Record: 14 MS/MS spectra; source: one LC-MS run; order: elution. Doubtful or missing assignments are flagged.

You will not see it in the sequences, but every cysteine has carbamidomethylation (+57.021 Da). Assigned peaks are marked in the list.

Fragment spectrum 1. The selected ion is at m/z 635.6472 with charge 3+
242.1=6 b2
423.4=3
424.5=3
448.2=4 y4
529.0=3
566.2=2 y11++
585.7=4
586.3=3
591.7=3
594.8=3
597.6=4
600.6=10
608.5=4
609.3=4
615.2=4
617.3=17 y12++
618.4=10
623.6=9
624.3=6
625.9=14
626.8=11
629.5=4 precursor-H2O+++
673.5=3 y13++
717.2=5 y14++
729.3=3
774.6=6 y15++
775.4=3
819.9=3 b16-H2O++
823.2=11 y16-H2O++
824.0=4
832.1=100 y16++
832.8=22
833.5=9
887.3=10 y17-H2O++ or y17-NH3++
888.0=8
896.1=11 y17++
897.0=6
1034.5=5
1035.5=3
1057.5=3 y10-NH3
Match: IQDDSLTGHTSSVDISTK isolated at M+1 - fairly high
Explained intensity: 54%
Bond coverage: 8 of 17
Precursor neutral mass: 1903.920 Da (M+1 peak)
Order taken from the database: G8-D14, I15-K18

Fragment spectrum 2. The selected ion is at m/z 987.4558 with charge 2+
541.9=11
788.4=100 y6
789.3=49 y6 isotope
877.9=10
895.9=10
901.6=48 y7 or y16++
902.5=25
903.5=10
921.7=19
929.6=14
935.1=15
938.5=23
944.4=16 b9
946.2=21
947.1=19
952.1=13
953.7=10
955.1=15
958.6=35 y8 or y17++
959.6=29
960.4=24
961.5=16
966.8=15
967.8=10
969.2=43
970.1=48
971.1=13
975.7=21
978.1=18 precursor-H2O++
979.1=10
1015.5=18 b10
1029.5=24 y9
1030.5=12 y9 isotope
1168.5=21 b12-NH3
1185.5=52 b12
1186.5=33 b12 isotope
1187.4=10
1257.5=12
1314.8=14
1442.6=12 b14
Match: GNPTCVTDVAGLPCPVCR isolated at M+1 - fairly high
Explained intensity: 48%
Bond coverage: 4 of 17
Precursor neutral mass: 1972.897 Da (M+1 peak)
Order taken from the database: G1-V9, G11-L12, P13-C14, P15-R18

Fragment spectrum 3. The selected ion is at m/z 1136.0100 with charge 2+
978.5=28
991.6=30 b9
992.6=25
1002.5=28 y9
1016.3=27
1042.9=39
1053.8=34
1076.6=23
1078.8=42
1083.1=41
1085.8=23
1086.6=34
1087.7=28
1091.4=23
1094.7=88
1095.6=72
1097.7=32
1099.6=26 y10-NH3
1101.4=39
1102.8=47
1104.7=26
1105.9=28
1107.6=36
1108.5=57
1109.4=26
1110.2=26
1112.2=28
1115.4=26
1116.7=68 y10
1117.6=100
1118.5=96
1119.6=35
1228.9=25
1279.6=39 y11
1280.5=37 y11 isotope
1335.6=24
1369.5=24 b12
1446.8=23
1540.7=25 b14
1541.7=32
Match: AADYLEQAEYNTGNPEEDLK isolated at M+1 - medium
Precursor neutral mass: 2270.005 Da (M+1 peak)

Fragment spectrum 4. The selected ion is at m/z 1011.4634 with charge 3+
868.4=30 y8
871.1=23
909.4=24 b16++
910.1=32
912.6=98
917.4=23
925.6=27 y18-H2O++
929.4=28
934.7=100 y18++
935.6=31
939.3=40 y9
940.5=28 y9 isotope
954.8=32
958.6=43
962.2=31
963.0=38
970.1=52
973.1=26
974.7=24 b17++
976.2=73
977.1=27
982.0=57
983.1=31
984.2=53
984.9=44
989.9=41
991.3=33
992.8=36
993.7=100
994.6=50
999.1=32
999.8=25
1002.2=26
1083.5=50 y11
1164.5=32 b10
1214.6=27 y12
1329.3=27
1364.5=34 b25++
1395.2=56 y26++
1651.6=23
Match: LEGTEEETFKPAIEQDMGSAEEAYAGTK isolated at M+1 - fairly high
Explained intensity: 29%
Bond coverage: 7 of 27
Precursor neutral mass: 3031.368 Da (M+1 peak)
Order taken from the database: L1-E2, G3-K10, P11-D16, G18-S19, E21-A25, G26-K28

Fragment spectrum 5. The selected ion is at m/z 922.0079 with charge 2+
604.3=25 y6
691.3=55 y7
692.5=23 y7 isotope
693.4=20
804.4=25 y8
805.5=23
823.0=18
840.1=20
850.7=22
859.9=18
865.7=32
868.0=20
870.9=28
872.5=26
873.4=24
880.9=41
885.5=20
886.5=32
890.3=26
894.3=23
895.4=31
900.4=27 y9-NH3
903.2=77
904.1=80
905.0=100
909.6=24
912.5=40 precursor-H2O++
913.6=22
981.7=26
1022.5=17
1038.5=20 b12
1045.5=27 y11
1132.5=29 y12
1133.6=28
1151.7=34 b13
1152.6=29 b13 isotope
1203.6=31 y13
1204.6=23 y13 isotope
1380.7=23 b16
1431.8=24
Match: NALIGGIASGALISAASNNK isolated at M+1 - fairly high
Explained intensity: 33%
Bond coverage: 7 of 19
Precursor neutral mass: 1842.001 Da (M+1 peak)
Order taken from the database: N1-I7, G10-L12, S17-K20

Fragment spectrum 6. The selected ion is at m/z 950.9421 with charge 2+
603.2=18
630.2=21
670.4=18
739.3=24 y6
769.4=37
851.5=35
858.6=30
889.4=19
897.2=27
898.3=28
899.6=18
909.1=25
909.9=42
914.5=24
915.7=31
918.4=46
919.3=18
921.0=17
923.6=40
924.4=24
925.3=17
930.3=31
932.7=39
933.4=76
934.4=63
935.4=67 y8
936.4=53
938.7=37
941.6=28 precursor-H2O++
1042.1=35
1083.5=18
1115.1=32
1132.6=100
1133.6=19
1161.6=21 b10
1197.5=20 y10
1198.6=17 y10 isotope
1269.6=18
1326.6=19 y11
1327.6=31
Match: AQFNLEDFPVQYDDAK isolated at M+1 - medium
Precursor neutral mass: 1899.870 Da (M+1 peak)

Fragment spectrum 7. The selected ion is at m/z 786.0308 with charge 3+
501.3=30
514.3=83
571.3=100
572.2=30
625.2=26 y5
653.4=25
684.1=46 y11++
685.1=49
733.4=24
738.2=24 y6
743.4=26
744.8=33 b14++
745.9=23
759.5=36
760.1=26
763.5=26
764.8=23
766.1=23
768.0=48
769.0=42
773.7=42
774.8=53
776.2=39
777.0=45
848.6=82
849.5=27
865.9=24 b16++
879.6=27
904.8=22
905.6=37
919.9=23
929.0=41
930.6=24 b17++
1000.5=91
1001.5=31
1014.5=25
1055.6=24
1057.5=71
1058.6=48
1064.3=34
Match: AVSPDFGDLSNQEQELESSFR isolated at M+1 - low
Precursor neutral mass: 2355.071 Da (M+1 peak)

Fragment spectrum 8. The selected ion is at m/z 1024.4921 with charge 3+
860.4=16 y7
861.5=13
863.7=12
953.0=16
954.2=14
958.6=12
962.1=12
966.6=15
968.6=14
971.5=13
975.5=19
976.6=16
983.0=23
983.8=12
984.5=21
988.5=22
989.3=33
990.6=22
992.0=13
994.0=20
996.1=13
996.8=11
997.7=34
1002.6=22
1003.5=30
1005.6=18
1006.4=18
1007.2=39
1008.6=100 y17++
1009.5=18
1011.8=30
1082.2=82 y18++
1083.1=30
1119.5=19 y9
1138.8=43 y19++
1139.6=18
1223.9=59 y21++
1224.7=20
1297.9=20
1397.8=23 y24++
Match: LYSNFGLLFPYGHEELAVCEDVDQVR isolated at M+1 - fairly high
Explained intensity: 35%
Bond coverage: 7 of 25
Precursor neutral mass: 3070.454 Da (M+1 peak)
Order taken from the database: L1-Y2, S3-F5, G6-L7, P10-A17, V18-C19, E20-R26

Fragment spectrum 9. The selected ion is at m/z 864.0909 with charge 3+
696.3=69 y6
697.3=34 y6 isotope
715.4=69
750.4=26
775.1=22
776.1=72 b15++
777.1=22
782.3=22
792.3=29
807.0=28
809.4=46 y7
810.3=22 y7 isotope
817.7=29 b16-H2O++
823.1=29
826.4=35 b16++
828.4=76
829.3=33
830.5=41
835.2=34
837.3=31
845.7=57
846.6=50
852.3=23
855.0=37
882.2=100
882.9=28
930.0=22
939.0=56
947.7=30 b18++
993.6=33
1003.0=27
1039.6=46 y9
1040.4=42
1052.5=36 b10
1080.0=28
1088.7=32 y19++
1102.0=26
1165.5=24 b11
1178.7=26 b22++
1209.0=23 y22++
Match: GDAGIVECSYIASQVTELPFFASK isolated at M+1 - fairly high
Explained intensity: 35%
Bond coverage: 9 of 23
Precursor neutral mass: 2589.251 Da (M+1 peak)
Order taken from the database: G1-D2, A3-I5, V6-Y10, A12-V15, P19-A22, S23-K24

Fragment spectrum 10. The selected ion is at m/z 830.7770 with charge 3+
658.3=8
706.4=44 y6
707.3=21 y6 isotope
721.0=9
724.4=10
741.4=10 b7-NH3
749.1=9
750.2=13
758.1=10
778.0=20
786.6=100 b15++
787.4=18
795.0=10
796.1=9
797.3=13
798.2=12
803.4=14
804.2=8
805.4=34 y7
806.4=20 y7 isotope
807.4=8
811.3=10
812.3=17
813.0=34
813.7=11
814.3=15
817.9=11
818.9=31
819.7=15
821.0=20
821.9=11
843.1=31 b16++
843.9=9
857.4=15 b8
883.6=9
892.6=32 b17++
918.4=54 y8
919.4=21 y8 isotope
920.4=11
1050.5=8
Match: NLTNDVTVADTVTNIIVPTFDVK isolated at M+1 - low
Precursor neutral mass: 2489.309 Da (M+1 peak)

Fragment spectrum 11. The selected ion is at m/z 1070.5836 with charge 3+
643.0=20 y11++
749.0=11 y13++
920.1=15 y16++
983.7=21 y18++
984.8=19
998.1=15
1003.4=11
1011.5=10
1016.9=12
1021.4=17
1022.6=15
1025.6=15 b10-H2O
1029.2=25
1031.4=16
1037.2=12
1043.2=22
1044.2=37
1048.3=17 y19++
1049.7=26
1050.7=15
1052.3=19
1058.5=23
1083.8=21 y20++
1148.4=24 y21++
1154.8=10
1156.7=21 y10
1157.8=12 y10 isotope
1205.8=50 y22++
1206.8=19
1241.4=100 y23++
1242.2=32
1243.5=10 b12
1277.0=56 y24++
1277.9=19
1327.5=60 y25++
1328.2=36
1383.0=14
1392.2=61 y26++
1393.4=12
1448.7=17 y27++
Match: EALLETAADEAEGADILLVKPGLPYLDIIR isolated at M+1 - low or EALIETAADEAEGADILLVKPGLPYLDIIR isolated at M+1 - low
Precursor neutral mass: 3208.729 Da (M+1 peak)

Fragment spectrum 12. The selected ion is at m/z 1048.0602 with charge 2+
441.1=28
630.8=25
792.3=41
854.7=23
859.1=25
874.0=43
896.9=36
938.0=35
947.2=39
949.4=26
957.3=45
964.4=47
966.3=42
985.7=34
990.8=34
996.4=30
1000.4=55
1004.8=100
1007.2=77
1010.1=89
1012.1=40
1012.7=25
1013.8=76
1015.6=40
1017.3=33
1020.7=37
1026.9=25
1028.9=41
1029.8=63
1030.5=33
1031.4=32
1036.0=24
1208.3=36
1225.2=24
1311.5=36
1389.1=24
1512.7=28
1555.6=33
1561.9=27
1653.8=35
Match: no confident match
Precursor neutral mass: 2094.106 Da

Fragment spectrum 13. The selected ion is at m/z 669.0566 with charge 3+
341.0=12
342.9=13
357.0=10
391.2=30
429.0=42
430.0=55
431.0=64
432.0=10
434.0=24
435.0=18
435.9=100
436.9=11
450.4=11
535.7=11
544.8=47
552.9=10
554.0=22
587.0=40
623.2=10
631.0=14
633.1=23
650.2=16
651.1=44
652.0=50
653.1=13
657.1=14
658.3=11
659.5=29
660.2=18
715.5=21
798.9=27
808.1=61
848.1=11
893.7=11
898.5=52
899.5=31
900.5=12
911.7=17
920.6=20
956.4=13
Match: no reliable match
Precursor neutral mass: 2004.148 Da

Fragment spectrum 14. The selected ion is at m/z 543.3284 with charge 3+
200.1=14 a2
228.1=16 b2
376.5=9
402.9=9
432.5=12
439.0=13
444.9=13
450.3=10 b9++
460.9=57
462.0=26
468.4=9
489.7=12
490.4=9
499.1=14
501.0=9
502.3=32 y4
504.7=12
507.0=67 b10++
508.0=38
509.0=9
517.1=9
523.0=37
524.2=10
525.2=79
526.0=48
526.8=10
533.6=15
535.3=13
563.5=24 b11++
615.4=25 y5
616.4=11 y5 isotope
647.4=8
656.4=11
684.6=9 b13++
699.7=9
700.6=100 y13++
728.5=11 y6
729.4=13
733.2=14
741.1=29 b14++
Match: NIAETGLSLLLEILK isolated at M+1 - fairly high
Explained intensity: 40%
Bond coverage: 6 of 14
Precursor neutral mass: 1626.963 Da (M+1 peak)
Order taken from the database: N1-I2, A3-L9, E12-I13

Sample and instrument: Protease used: trypsin. The spectra were recorded with CID fragmentation. Low-resolution MS/MS; allow 0.5 m/z on fragment masses.